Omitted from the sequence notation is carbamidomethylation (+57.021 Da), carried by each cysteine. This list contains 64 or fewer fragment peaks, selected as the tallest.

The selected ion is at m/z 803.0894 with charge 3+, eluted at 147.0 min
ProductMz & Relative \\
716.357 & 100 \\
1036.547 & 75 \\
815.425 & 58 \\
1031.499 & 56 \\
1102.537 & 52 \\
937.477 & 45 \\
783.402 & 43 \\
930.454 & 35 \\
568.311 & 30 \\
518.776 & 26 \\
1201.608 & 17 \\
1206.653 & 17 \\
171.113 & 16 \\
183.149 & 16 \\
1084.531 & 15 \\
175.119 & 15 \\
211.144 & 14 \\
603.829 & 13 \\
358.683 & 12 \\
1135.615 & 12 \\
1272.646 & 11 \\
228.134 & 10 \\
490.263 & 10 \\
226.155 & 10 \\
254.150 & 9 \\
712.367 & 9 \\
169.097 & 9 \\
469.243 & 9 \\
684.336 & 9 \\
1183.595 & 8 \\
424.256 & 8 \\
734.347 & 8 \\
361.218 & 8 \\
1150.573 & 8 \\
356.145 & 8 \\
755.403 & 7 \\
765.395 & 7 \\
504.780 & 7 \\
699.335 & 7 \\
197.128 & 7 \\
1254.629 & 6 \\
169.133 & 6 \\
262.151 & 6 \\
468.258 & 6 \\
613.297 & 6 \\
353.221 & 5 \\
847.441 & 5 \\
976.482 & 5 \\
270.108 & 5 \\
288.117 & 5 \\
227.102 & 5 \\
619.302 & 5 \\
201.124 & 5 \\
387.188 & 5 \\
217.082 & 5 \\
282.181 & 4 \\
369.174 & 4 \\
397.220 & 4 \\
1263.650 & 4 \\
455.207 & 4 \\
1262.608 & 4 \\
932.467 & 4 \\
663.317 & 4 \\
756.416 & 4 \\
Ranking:
- APLWTDVPGVVAVATDVPEEVSR [almost certain]
Modifications: none; Elemental formula: C108H171N27O35; Theoretical neutral mass: 2406.2431 Da; Precursor mass error: +1.4 ppm; Matched intensity: 83%; Backbone bonds with an ion: 19 of 22; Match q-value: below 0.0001; Measured neutral mass: 2406.246 Da; Residues whose order the peaks leave open: A1-P2, T5-D6, P8-G9
Peak annotations:
ion	m/z
b2	169.097
int(VP-28)	169.133
int(VA)	171.113
y1	175.119
int(PL-28)	183.149
int(VP)	197.128
int(PL)	211.144
int(TD)	217.082
int(PE)	227.102
int(VPG)	254.150
y2	262.151
int(ATD-18)	270.108
b3	282.181
int(ATD)	288.117
int(VPGV)	353.221
int(PEE)	356.145
y6^2+	358.683
y3	361.218
int(DVPG)	369.174
int(VATD)	387.188
int(PGVVA)	424.256
b4	468.258
y4	490.263
int(PLWTD)	613.297
y5	619.302
b6	684.336
y6-17	699.335
int(PLWTDV)	712.367
y6	716.357
y15-18^2+	755.403
b7-18	765.395
b7	783.402
y7	815.425
y8	930.454
b9	937.477
y9	1031.499
b10	1036.547
y10-18	1084.531
y10	1102.537
b11	1135.615
y11-18	1183.595
y11	1201.608
b12	1206.653
y12-18	1254.629
y12	1272.646

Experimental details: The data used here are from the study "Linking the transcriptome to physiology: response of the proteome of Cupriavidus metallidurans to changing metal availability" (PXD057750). Biological source: Cupriavidus metallidurans CH34. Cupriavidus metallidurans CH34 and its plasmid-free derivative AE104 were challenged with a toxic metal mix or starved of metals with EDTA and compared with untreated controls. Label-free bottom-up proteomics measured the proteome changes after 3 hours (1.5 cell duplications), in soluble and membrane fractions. The sample: medium: Tris-buffered mineral salt medium with sodium gluconate. Digestion: trypsin. Recorded with HCD fragmentation (instrument: Orbitrap Exploris 480).